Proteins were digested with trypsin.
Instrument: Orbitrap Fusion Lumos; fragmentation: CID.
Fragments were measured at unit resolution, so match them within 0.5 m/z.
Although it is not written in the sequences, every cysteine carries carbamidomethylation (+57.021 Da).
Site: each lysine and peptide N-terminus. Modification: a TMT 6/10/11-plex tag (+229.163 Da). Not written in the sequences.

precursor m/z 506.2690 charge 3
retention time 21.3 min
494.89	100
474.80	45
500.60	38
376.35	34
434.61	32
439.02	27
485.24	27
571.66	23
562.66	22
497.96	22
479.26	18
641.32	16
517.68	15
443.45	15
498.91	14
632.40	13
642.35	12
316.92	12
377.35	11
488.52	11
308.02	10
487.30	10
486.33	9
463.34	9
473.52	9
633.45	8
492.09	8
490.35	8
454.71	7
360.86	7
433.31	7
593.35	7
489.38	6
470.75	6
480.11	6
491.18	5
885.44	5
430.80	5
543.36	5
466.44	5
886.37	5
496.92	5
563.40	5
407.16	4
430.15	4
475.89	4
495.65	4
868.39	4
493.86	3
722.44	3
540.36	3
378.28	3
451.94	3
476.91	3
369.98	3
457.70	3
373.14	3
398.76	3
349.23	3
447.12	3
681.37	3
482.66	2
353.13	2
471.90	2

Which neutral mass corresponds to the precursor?
Using (m/z − 1.00728) × 3, the mass is 1515.785 Da.

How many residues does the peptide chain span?
Residues: 8.

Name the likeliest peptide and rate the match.
#1 YM[Oxidation]TPM[Oxidation]QQK (prob. 0.95)

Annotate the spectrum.
500.60: precursor-H2O^3
376.35: y1
439.02: y5^2
571.66: b7^2
562.66: y7^2 or b7-H2O^2
641.32: b3
443.45: b5^2
632.40: y3
316.92: y3^2
377.35: y1 isotope
487.30: y2-NH3
885.44: b5
540.36: b2

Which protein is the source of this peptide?
Protein polybromo-1 (PBRM1, Q86U86), residues 654 to 661.

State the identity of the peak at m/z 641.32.
The peak at m/z 641.32 is assigned to b3, which represents the first 3 residues (YMT), charge 1+.

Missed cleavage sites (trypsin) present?
No site was missed.

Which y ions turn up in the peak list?
y1, y3 and y5.